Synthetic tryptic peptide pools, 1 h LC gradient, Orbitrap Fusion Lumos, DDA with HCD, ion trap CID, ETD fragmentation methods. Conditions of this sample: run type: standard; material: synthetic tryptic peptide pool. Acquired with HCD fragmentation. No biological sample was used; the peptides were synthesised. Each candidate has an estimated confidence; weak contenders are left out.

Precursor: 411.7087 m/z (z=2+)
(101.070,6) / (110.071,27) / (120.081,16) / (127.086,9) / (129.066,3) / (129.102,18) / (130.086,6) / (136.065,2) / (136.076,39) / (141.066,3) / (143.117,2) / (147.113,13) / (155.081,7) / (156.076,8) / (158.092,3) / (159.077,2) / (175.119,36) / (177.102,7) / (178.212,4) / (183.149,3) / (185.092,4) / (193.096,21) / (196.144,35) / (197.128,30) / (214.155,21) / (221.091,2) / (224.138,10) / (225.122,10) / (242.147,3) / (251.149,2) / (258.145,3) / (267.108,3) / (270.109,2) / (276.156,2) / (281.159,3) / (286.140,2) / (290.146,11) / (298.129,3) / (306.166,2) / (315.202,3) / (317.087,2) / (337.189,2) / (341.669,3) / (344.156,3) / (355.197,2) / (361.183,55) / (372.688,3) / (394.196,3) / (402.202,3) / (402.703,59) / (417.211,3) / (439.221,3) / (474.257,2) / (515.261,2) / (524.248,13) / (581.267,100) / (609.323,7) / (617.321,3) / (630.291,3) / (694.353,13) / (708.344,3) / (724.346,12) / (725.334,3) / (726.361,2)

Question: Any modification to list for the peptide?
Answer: No, nothing to report.

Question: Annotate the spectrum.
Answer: 175.12 -> y1 +R, 290.15 -> y2 +D, 361.18 -> y3 +A, 524.25 -> y4 +Y, 581.27 -> y5 +G, 694.35 -> y6 +L, 242.15 -> b2 +QL, 158.09 -> y1-NH3, 344.16 -> y3-NH3, 224.14 -> b2-H2O, 225.12 -> b2-NH3, 281.16 -> b3-H2O, 515.26 -> b5-H2O, 630.29 -> b6-H2O, 101.07 -> a1, 214.16 -> a2, 402.70 -> p-H2O²⁺, 193.10 -> GY-CO internal, 221.09 -> GY internal, 136.08 -> immonium Y

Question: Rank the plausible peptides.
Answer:
* QLGYADR, firm

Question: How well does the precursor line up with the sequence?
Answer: Expected m/z 411.7089; deviation -0.4 ppm.